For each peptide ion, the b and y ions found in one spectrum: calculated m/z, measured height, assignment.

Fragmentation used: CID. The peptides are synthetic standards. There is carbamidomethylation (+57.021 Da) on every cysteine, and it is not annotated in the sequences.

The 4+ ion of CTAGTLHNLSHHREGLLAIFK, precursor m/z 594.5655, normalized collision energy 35
{204.136, 1} [y3++]
{262.086, 5} [b2]
{294.181, 3} [y2]
{296.197, 1} [y5++]
{333.123, 2} [b3]
{349.550, 1} [y9+++]
{371.171, 2} [b7++]
{381.250, 1} [y7++]
{390.144, 1} [b4]
{395.236, 1} [y10+++]
{398.189, 1} [b11+++]
{407.265, 2} [y3]
{428.193, 2} [b8++]
{440.923, 2} [y11+++]
{445.771, 1} [y8++]
{469.933, 1} [y12+++]
{478.302, 2} [y4]
{484.735, 1} [b9++]
{491.192, 1} [b5]
{538.923, 3} [b14+++]
{545.642, 5} [y14+++]
{592.351, 1} [y10++]
{595.625, 1} [b16+++]
{604.276, 1} [b6]
{656.999, 1} [b18+++]
{660.880, 6} [y11++]
{662.706, 9} [y17+++]
{694.694, 3} [b19+++]
{704.396, 12} [y12++]
{704.471, 12} [y6]
{705.392, 100} [y19+++]
{739.075, 16} [y20+++]
{741.335, 3} [b7]
{743.360, 5} [b13++]
{760.938, 11} [y13++]
{761.492, 11} [y7]
{807.881, 1} [b14++]
{817.960, 21} [y14++]
{836.392, 2} [b15++]
{855.378, 1} [b8]
{886.489, 3} [y15++]
{890.535, 2} [y8]
{892.934, 1} [b16++]
{943.031, 1} [y16++]
{968.462, 1} [b9]
{984.995, 3} [b18++]
{1041.537, 4} [b19++]
{1046.636, 1} [y9]
{1055.494, 1} [b10]
{1057.584, 1} [y19++]
{1108.108, 1} [y20++]

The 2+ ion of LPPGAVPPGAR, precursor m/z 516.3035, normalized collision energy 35
{175.119, 1} [y1]
{211.144, 15} [b2]
{246.156, 1} [y2]
{249.145, 1} [y5++]
{303.178, 1} [y3]
{308.197, 1} [b3]
{334.198, 1} [y7++]
{365.218, 1} [b4]
{400.230, 1} [y4]
{411.235, 49} [y9++]
{436.255, 8} [b5]
{459.761, 70} [y10++]
{497.283, 32} [y5]
{535.324, 22} [b6]
{596.352, 9} [y6]
{632.377, 1} [b7]
{667.389, 2} [y7]
{724.410, 5} [y8]
{786.451, 1} [b9]
{821.463, 100} [y9]
{857.488, 1} [b10]
{918.516, 1} [y10]

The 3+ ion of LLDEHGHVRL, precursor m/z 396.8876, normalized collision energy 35
{132.102, 1} [y1]
{227.175, 6} [b2]
{262.669, 1} [y4++]
{288.203, 1} [y2]
{291.180, 1} [y5++]
{304.656, 1} [b5++]
{333.166, 1} [b6++]
{342.202, 1} [b3]
{359.709, 5} [y6++]
{387.271, 1} [y3]
{401.696, 1} [b7++]
{424.230, 4} [y7++]
{451.230, 1} [b8++]
{471.245, 1} [b4]
{481.744, 100} [y8++]
{524.330, 1} [y4]
{529.281, 1} [b9++]
{538.286, 33} [y9++]
{581.352, 1} [y5]
{608.304, 1} [b5]
{665.325, 1} [b6]
{718.411, 1} [y6]
{802.384, 1} [b7]
{901.453, 1} [b8]
{962.480, 1} [y8]

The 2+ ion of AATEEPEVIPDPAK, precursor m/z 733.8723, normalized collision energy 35
{218.150, 1} [y2]
{244.129, 1} [b3]
{315.203, 9} [y3]
{370.221, 1} [y7++]
{373.172, 3} [b4]
{430.230, 1} [y4]
{434.742, 1} [y8++]
{483.269, 3} [y9++]
{502.214, 24} [b5]
{527.282, 63} [y5]
{547.790, 2} [y10++]
{599.267, 1} [b6]
{612.311, 1} [y11++]
{640.366, 35} [y6]
{662.835, 20} [y12++]
{698.354, 2} [y13++]
{728.310, 1} [b7]
{739.435, 1} [y7]
{827.378, 25} [b8]
{868.477, 2} [y8]
{940.462, 46} [b9]
{965.530, 100} [y9]
{1037.515, 2} [b10]
{1094.573, 15} [y10]
{1152.542, 9} [b11]
{1223.615, 4} [y11]
{1249.595, 1} [b12]
{1320.632, 1} [b13]
{1324.663, 1} [y12]